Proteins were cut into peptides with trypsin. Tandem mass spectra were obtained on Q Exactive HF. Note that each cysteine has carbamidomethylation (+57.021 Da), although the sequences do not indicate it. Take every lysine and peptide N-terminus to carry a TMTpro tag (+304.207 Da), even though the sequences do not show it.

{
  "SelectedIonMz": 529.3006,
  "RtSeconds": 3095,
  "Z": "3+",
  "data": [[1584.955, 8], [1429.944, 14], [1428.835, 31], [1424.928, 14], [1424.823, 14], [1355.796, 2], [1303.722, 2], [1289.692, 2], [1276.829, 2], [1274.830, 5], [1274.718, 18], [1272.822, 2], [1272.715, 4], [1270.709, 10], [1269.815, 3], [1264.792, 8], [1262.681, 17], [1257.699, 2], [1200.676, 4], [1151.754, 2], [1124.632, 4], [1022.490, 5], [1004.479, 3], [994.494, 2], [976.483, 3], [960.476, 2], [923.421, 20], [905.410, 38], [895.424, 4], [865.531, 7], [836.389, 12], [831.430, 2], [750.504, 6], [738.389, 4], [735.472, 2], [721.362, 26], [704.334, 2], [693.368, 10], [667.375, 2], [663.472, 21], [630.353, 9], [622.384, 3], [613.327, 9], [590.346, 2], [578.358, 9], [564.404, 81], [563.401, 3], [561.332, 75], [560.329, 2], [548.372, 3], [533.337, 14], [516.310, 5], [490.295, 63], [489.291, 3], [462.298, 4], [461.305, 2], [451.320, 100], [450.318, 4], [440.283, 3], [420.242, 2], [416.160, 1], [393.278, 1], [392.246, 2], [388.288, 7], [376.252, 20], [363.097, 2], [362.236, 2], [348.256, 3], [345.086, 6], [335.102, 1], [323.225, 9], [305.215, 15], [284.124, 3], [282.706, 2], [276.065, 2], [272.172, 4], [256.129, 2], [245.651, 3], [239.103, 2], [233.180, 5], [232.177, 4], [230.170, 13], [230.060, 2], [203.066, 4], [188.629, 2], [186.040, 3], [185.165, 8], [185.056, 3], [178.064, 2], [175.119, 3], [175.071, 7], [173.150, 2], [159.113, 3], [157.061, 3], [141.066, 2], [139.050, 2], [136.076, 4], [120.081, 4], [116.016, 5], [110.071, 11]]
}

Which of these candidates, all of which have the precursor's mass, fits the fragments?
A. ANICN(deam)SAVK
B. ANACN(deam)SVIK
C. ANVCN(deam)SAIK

The answer is ANACN(deam)SVIK, option B.

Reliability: 99%
Fragment matches: 175.07: int. N(deam)S-CO, 185.06: int. N(deam)S-H2O, 203.07: int. N(deam)S, 276.07: int. CN(deam), 282.71: y2^2+, 305.22: cleaved tag, 345.09: int. CN(deam)S-H2O, 348.26: a1, 363.10: int. CN(deam)S, 376.25: b1, 451.32: y1, 462.30: a2, 490.30: b2, 533.34: a3, 561.33: b3, 564.40: y2, 663.47: y3, 693.37: a4, 704.33: b4-NH3, 721.36: b4, 750.50: y4, 836.39: b5, 865.53: y5, 895.42: a6, 905.41: b6-H2O, 923.42: b6, 994.49: a7, 1004.48: b7-H2O, 1022.49: b7